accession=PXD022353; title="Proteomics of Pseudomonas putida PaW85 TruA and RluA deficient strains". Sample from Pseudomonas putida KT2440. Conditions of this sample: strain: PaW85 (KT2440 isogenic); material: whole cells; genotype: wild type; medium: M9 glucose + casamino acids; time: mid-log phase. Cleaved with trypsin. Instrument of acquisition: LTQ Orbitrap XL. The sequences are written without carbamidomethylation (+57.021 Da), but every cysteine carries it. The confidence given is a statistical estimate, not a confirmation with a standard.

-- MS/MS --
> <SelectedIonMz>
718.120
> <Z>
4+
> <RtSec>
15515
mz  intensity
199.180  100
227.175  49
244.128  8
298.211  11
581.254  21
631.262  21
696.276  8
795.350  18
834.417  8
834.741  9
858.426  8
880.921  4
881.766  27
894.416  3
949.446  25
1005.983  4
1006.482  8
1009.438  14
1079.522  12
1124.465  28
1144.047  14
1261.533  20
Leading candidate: LLAATIEFLHTATLLHDDVVDMSGMR (prob. 99%)
Modified residues: none | Monoisotopic mass: 2868.4514 Da | Explained intensity: 96% | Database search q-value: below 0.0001 | Protein match: Octaprenyl diphosphate synthase (ispB, Q88Q11) | Protein's organism: Pseudomonas putida
Peak identities:
199.180 a2
227.175 b2
244.128 int(AAT)
298.211 b3
581.254 y5
631.262 y11++
696.276 y6
795.350 y7
834.417 y22+++
880.921 y16++
881.766 y24+++
894.416 y8
949.446 y17++
1005.983 y18++
1006.482 y18++ isotope
1009.438 y9
1079.522 y19++
1124.465 y10
1144.047 y20++
1261.533 y11